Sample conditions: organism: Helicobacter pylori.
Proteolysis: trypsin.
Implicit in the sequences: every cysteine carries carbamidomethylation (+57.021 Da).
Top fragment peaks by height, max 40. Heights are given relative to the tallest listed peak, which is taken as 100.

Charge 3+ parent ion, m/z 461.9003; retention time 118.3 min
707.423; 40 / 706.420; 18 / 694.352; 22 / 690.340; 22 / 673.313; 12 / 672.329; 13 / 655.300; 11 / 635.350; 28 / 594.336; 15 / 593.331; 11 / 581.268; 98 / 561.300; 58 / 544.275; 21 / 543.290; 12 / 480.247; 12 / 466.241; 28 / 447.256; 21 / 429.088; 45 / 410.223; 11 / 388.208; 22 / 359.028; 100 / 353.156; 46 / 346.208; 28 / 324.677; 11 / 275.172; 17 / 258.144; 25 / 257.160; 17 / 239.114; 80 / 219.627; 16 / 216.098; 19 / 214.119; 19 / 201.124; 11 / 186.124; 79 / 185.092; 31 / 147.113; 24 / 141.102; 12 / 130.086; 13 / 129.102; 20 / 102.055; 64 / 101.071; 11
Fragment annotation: y1 = 147.113, y2 = 275.172, y3 = 346.208, y4 = 447.256, y5 = 561.300, y6 = 690.340, b2 = 239.114, b3 = 353.156, b4 = 466.241, b5 = 581.268, b6 = 694.352, y1-H2O = 129.102, y1-NH3 = 130.086, y2-H2O = 257.160, y2-NH3 = 258.144, y5-H2O = 543.290, y5-NH3 = 544.275, y6-H2O = 672.329, y6-NH3 = 673.313, internal NT = 216.098, Imm-Q = 101.071, Imm-E = 102.055
Candidate sequences:
* THNIDLENTAQK (99%)
Modifications: none | Formula: C57H94N18O22 | Precursor mass error: +0.0 ppm | Explained intensity: 58% | Cleavages seen: 10 of 11 | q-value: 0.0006 | From protein: Transaldolase (tal, Q9ZJC5) | Organism: Helicobacter pylori | Neutral mass: 1382.679 Da